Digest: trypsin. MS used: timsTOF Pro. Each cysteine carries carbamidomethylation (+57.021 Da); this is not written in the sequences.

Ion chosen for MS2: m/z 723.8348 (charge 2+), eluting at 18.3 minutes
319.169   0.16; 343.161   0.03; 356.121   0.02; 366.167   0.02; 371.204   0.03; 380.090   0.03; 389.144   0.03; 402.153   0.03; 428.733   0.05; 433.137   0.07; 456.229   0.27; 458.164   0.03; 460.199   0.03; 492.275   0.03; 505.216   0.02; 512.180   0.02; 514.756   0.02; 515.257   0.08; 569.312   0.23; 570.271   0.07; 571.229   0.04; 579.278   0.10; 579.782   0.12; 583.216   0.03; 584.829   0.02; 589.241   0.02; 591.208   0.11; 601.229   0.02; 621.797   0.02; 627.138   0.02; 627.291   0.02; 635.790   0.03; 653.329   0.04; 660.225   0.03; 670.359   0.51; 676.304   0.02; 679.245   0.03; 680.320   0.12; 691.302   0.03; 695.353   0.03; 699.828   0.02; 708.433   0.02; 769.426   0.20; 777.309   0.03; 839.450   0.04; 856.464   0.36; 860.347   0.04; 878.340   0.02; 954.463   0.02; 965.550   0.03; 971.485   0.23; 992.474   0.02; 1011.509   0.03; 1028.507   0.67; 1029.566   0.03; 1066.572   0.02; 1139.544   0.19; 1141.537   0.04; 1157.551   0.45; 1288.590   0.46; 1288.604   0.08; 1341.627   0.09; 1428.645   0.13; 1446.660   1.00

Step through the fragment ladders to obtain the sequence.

The precursor's neutral mass is 1445.655 Da, given m/z 723.8348 and charge 2+.

The y series is read from the C-terminus and starts from water plus a proton (19.018):
y ion 319.169: +300.151 = an unread stretch
y ion 456.229: +137.060 = H
y ion 569.312: +113.083 = L/I
y ion 670.359: +101.047 = T
y ion 769.426: +99.067 = V
y ion 856.464: +87.038 = S
y ion 971.485: +115.021 = D
y ion 1028.507: +57.022 = G
y ion 1157.551: +129.044 = E
y ion 1288.590: +131.039 = M
From the end of the y ladder to the whole peptide (MH+): 158.07 = a gap consistent with A + S, or G + T

Here is the b series, read from the N-terminus and starting from a proton (1.007):
b ion 591.208: +590.201 = an unread stretch
b ion 777.309: +186.101 = a gap consistent with S + V

Combined: [158.07 Da]MEGDSVTLH[300.151 Da]. These steps give only the mass of each gap. Read L as L or I.

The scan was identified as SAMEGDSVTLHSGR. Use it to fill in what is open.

158.07: SA, 158.069 by calculation
300.151: SGR, 300.155 by calculation
Calculated mass 1445.657 Da; observed 1445.655 Da.

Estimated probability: 0.99
Fragment matches: 319.169 -> y(3) | 389.144 -> int(AMEG) | 428.733 -> y(8)++ | 433.137 -> int(MEGD) | 456.229 -> y(4) | 458.164 -> b(5)-H2O | 514.756 -> y(10)++ | 569.312 -> y(5) | 570.271 -> y(11)-H2O++ | 579.278 -> y(11)++ | 579.782 -> y(11)++ 13C | 591.208 -> b(6) | 635.790 -> y(12)-H2O++ | 653.329 -> y(6)-NH3 | 660.225 -> b(7)-H2O | 670.359 -> y(6) | 680.320 -> y(13)++ | 769.426 -> y(7) | 777.309 -> b(8) | 856.464 -> y(8) | 860.347 -> b(9)-H2O | 954.463 -> y(9)-NH3 | 971.485 -> y(9) | 1028.507 -> y(10) | 1139.544 -> y(11)-H2O | 1157.551 -> y(11) | 1288.590 -> y(12) | 1341.627 -> y(13)-H2O | 1446.660 -> precursor